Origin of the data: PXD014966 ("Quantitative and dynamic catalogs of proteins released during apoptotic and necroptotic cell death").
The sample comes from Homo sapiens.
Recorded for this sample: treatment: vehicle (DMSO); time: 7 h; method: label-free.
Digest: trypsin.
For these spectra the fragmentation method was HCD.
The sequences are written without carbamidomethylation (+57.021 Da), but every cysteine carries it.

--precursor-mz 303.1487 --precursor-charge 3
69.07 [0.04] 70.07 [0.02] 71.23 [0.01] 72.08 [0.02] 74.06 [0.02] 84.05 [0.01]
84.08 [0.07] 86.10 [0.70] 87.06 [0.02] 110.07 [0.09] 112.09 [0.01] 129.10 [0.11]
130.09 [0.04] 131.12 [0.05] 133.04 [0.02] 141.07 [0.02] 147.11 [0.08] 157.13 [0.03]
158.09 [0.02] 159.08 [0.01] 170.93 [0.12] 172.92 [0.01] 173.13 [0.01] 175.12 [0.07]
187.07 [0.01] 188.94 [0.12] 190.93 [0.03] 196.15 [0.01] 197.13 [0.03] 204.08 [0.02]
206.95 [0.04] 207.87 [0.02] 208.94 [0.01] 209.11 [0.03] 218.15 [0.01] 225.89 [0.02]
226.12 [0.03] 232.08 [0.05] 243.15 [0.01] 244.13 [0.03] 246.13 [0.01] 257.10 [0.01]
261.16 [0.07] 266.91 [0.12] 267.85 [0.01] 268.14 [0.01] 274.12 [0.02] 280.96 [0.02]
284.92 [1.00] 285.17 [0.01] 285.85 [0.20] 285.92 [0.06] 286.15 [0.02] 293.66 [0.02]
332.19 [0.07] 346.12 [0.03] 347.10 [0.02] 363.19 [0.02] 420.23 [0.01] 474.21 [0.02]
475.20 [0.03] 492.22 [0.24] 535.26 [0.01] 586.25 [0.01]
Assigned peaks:
86.10  imm. L/I
87.06  imm. N
110.07  imm. H
112.09  imm. R-NH3
133.04  imm. C(cam)
158.09  y(1)-NH3
175.12  y(1)
209.11  b(2)
586.25  y(4)
Putative peptide: HALNCHR - 35% or something else - 65%
Precursor neutral mass: 906.424 Da